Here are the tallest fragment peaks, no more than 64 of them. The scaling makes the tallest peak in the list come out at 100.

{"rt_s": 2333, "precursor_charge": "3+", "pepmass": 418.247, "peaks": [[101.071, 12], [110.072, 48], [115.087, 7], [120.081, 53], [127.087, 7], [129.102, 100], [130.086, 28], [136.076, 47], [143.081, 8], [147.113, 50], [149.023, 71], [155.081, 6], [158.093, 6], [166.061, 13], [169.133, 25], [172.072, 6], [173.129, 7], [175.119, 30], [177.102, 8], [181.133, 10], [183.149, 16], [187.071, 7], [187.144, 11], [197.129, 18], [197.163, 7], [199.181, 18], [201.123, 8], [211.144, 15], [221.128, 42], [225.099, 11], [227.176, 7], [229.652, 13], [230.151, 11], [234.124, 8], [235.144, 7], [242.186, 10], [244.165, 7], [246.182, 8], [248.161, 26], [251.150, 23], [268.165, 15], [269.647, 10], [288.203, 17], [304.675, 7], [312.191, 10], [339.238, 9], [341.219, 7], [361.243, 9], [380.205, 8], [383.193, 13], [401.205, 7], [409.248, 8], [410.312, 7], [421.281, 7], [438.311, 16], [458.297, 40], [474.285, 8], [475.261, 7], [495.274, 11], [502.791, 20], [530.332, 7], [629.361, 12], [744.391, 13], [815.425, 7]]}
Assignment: KIPVADGNPLTK
Probability correct: 99%
Calculated mass: 1251.7187 Da; Share of listed intensity explained: 38%; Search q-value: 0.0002; Measured neutral mass: 1251.719 Da
Ion assignments: y1-H2O 129.10; y1-NH3 130.09; y1 147.11; b4-NH3^2+ 211.14; y4^2+ 229.65; y2-H2O 230.15; b2 242.19; y2 248.16; int. PVA 268.17; int. PLT 312.19; b3 339.24; y3 361.24; int. PVAD 383.19; a4 410.31; b4-NH3 421.28; b4 438.31; y4 458.30; y6 629.36; y7 744.39; y8 815.43

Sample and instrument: The sample originates from Drosophila melanogaster. Proteins were cut into peptides with trypsin. The instrument was Q Exactive, and the fragmentation method was HCD.